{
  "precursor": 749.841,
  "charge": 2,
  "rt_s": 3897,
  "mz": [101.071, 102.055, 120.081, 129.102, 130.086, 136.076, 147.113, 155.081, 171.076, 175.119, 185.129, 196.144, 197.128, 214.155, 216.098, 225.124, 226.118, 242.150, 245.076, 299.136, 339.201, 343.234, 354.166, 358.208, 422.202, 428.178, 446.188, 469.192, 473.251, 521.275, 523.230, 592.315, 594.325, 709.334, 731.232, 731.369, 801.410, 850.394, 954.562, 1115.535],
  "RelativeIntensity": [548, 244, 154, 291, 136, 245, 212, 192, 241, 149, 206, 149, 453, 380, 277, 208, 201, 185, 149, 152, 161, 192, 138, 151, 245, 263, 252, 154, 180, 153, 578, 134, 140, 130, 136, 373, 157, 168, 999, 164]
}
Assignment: QLEDYEEAVM(ox)QK
Confidence in the match: very high
Close rivals: none found
Chemical formula: C63H99N15O25S; Monoisotopic mass: 1497.6657 Da; Intensity explained: 37%; Bond coverage: 6 of 11; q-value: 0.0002; Source protein: Uncharacterized protein (D9Q98_004340, A0A9D4TPT2); Location: 146-157; Organism: Chlorella vulgaris; Precursor neutral mass: 1497.667 Da; Order not fixed by the main ion series: Q1-L2, E3-Y5, M10-Q11
What each peak is: 101.07: a1, 214.16: a2, 129.10: y1-18, 422.20: y3, 136.08: immonium Y, 102.06: immonium E, 147.11: y1, 225.12: b2-17, 242.15: b2, 850.39: y7, 469.19: b4-17, 521.28: y4, 358.21: y3-64, 354.17: b3-17, 130.09: y1-17, 592.32: y5

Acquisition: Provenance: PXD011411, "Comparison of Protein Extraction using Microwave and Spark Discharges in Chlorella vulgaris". Taxonomy: Chlorella vulgaris. Pellets bead-homogenised in TRIS/NaCl/TCEP buffer with CHAPS rinse; acetone precipitation, TCEP reduction, iodoacetamide alkylation, trypsin digestion, C18 stage-tip desalting; nano-LC reversed-phase C18 245 min gradient on Q Exactive, DDA Top10 HCD, label-free. The sample: material: whole cells; treatment: spark discharge; extract: pellet; time: directly processed. The digest was prepared with trypsin. Fragmentation by HCD; spectra measured on Q Exactive.